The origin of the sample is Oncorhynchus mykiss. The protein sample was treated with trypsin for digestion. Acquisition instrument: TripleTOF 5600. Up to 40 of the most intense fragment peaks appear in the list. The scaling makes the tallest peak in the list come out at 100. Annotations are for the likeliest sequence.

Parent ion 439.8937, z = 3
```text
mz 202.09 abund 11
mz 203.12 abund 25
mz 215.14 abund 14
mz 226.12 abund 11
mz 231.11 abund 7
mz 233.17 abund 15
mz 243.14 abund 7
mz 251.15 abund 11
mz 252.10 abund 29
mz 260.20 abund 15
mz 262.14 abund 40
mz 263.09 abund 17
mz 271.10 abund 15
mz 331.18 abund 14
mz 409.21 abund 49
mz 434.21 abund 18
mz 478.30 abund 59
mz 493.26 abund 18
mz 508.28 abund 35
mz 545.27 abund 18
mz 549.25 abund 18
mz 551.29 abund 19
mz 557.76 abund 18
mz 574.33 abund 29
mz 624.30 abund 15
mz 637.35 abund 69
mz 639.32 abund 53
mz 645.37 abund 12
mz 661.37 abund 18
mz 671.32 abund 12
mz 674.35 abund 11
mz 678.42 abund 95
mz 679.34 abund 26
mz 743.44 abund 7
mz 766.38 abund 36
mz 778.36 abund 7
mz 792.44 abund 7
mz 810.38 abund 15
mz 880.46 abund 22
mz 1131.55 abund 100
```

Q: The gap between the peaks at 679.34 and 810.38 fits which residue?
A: Observed difference: 131.04. Matching residue: methionine (M). Residue mass: 131.04.

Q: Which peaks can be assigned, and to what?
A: 262.14 is y2, 331.18 is b6-H2O^2+, 409.21 is y3, 434.21 is parent-NH3^3+, 508.28 is y4, 551.29 is b5, 557.76 is y9-NH3^2+, 639.32 is y5, 679.34 is b6, 810.38 is b7, 880.46 is y7, 1131.55 is y9

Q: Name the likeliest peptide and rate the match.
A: SVNHLQMVFDK
How sure: 99%
Alternatives: none

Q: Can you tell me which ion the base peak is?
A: m/z 1131.55 is due to y9, that is, the last 9 residues (NHLQMVFDK), charge 1+.

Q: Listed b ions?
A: b5, b6 and b7.

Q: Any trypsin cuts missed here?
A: The peptide contains none.